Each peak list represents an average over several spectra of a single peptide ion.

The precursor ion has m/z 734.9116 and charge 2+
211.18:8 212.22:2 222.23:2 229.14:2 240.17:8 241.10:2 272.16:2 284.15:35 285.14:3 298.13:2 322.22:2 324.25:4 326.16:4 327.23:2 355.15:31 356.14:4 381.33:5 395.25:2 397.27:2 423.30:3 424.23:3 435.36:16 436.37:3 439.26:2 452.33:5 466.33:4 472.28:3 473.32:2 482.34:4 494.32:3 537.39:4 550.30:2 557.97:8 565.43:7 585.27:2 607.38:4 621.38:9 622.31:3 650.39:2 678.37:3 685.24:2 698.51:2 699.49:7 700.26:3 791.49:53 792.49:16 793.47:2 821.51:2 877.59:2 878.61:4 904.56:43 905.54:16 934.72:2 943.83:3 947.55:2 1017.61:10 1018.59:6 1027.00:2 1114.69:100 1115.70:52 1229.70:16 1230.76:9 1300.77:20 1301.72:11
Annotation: 322.22 = y2, 435.36 = y3, 550.30 = y4, 621.38 = y5, 791.49 = y7, 904.56 = y8, 1017.61 = y9, 1114.69 = y10, 557.97 = y10^2, 1229.70 = y11, 1300.77 = y12, 699.49 = y13^2, 240.17 = b3, 355.15 = b4, 452.33 = b5, 565.43 = b6, 678.37 = b7, 222.23 = b3-18, 537.39 = a6, 650.39 = a7, 356.14 = b4 M+1, 436.37 = y3 M+1, 622.31 = y5 M+1, 792.49 = y7 M+1, 905.54 = y8 M+1, 1018.59 = y9 M+1, 1115.70 = y10 M+1, 1230.76 = y11 M+1, 1301.72 = y12 M+1
Ranked matches:
1. APADPILGLADLFR: 0.99
Molecular formula: C68H109N17O19; Theoretical neutral mass: 1467.8086 Da; Bonds covered: 11 of 13; From protein: Aspartate aminotransferase (aspC, P00509); Order taken from the database: G8-L9, F13-R14

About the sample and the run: Sample from Escherichia coli. Fragmentation type: HCD. Low-resolution MS/MS; allow 0.5 m/z on fragment masses.